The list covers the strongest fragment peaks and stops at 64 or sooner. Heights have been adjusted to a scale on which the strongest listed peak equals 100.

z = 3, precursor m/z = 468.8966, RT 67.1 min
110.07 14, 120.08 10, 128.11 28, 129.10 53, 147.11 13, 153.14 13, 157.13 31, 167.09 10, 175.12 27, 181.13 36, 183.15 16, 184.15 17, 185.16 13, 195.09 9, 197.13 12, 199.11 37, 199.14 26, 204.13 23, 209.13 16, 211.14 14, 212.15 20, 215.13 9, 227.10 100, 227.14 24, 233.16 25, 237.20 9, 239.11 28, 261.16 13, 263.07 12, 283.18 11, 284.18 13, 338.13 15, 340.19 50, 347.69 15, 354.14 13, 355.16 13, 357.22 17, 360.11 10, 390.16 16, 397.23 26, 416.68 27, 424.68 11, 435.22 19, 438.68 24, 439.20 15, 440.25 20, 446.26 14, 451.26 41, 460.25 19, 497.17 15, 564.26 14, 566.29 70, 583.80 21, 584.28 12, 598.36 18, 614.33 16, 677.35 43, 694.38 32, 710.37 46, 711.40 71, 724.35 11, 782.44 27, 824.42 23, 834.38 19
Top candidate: THDDELKDYIR, 99%
Calculated mass: 1403.6681 Da; Intensity explained: 21%; Cleavages seen: 6 of 10; Observed mass: 1403.668 Da; Residues the ladder does not order: T1-H2, D4-L6, Y9-I10
Matched peaks:
mz,ion
110.07,immonium H
175.12,y1
239.11,b2
347.69,y5++
354.14,b3
451.26,y3
566.29,y4
583.80,y9++
677.35,y5-NH3
694.38,y5

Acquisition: Sample details: organism: Saccharomyces cerevisiae. The protease used was trypsin. Peptides were fragmented with HCD.